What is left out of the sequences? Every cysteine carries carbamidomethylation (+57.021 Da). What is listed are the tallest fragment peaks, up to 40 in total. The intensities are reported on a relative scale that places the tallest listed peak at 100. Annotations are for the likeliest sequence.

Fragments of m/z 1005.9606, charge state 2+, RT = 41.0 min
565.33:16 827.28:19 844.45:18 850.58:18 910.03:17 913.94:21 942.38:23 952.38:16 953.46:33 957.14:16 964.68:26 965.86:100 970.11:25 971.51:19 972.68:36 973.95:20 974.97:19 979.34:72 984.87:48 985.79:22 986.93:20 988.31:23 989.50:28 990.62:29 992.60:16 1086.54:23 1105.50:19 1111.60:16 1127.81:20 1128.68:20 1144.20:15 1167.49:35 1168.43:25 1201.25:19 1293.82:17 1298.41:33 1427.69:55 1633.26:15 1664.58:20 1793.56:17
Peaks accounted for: 565.33 y5+, 979.34 y9+, 1167.49 y11+, 1298.41 y12+, 1427.69 y13+, 913.94 y17++, 844.45 b8+, 1664.58 b16+, 1793.56 b17+, 827.28 b8-NH3+, 1168.43 y11+ 13C
Best match: AINDGLEMGMDDAIAFEAK
Estimated probability: 0.99
Could also be: none found
PTMs: none; Theoretical neutral mass: 2009.9074 Da; Mass error: -0.4 ppm; Intensity explained: 32%; Backbone bonds with an ion: 8 of 18; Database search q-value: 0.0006; Precursor neutral mass: 2009.907 Da

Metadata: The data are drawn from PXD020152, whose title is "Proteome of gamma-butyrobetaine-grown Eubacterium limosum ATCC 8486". Sample from Eubacterium limosum. Experimental condition: strain: ATCC 8486; genome: CP019962.1; material: cells; treatment: gamma-butyrobetaine as growth substrate; dose: 50 mM; medium: defined anaerobic low salt medium. Proteolysis was carried out with trypsin. MS used: Orbitrap Fusion. Fragment m/z values are accurate only to about 0.5.